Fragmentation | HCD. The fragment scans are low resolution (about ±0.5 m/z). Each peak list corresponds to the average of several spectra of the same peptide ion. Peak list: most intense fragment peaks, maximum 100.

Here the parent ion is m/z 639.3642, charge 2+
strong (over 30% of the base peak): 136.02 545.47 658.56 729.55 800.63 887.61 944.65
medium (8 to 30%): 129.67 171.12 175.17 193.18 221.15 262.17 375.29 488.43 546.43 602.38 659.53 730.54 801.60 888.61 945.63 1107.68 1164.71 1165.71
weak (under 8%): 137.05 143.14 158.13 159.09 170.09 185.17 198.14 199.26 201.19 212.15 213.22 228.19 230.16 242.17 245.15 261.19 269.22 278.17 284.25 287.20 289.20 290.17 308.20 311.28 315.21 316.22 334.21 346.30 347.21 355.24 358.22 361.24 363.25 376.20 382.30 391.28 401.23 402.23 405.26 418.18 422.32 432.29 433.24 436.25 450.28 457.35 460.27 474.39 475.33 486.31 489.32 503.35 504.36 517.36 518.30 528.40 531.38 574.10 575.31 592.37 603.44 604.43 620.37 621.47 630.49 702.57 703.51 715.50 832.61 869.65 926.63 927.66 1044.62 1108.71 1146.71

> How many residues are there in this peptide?
The peptide has 13 residues.

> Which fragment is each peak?
mz,ion
175.17,y1
262.17,y2
375.29,y3
488.43,y4
545.47,y5
658.56,y6
729.55,y7
800.63,y8
887.61,y9
944.65,y10
1107.68,y11
1164.71,y12
171.12,b2
334.21,b3
391.28,b4
620.37,b7
158.13,y1-NH3
528.40,y5-NH3
869.65,y9-H2O
926.63,y10-H2O
1146.71,y12-H2O
316.22,b3-H2O
460.27,b5-H2O
531.38,b6-H2O
602.38,b7-H2O
715.50,b8-H2O
143.14,a2
363.25,a4
450.28,a5
592.37,a7
136.02,Imm-Y
376.20,y3 isotope
546.43,y5 isotope
659.53,y6 isotope
730.54,y7 isotope
801.60,y8 isotope
888.61,y9 isotope
945.63,y10 isotope
1108.71,y11 isotope
1165.71,y12 isotope

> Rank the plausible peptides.
- LGYGSAAIGLLSR (almost certain)

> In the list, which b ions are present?
b2, b3, b4 and b7.

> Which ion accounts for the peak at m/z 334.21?
m/z 334.21 is identified as b3, representing the first 3 residues (LGY), charge 1+.

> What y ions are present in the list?
y1, y2, y3, y4, y5, y6, y7, y8, y9, y10, y11 and y12.